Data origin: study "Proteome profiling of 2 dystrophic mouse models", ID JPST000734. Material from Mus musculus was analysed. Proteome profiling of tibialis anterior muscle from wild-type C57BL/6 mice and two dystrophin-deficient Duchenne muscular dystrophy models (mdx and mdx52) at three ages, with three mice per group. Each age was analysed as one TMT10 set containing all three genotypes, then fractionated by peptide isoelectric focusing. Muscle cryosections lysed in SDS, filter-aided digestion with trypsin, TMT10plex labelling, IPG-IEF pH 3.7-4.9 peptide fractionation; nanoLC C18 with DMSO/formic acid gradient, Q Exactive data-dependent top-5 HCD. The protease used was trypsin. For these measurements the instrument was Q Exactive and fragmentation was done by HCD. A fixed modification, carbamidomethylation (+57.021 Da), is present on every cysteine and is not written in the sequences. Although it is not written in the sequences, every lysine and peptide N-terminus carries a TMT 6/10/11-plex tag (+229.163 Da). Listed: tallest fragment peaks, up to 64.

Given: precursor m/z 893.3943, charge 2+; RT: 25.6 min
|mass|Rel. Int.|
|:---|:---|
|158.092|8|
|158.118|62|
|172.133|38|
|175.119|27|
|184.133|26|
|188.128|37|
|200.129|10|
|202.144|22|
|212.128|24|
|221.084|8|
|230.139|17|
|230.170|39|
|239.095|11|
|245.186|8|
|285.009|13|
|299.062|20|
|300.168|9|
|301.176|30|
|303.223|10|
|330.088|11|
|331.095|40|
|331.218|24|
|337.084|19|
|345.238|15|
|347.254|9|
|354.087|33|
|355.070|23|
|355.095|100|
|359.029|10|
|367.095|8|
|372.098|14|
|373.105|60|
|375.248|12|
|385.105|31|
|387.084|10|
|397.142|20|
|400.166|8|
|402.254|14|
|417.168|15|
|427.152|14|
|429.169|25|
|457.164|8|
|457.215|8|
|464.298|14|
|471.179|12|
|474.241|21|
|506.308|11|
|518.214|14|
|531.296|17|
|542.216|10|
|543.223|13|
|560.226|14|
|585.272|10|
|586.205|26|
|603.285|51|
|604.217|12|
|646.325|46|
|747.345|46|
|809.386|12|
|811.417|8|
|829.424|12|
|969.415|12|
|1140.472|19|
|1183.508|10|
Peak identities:
m/z 175.12: y_1 +R
m/z 474.24: y_4 +NGQ
m/z 603.29: y_5 +E
m/z 1140.47: y_9
m/z 331.22: b_1 +T
m/z 402.25: b_2 +A
m/z 531.30: b_3 +E
m/z 646.33: b_4 +D
m/z 809.39: b_5 +Y
m/z 969.42: b_6 +C
m/z 1183.51: b_8 +VD
m/z 158.09: y_1-NH3
m/z 457.22: y_4-NH3
m/z 585.27: y_5-H2O
m/z 303.22: a_1
m/z 230.17: intact tag
Peptide: TAEDYCVDENGQR 90%
Modified residues: only the fixed ones
Molecular formula: C69[13C]4H113N20[15N]O29S
Theoretical neutral mass: 1784.7838 Da
Precursor error: -5.5 ppm
Matched intensity: 24%
Cleavages seen: 9 of 12
Source protein: Long-chain-fatty-acid--CoA ligase 4 (Acsl4, Q9QUJ7)
Organism: Mus musculus
Observed mass: 1784.774 Da
Order taken from the database: V7-D8, N10-Q12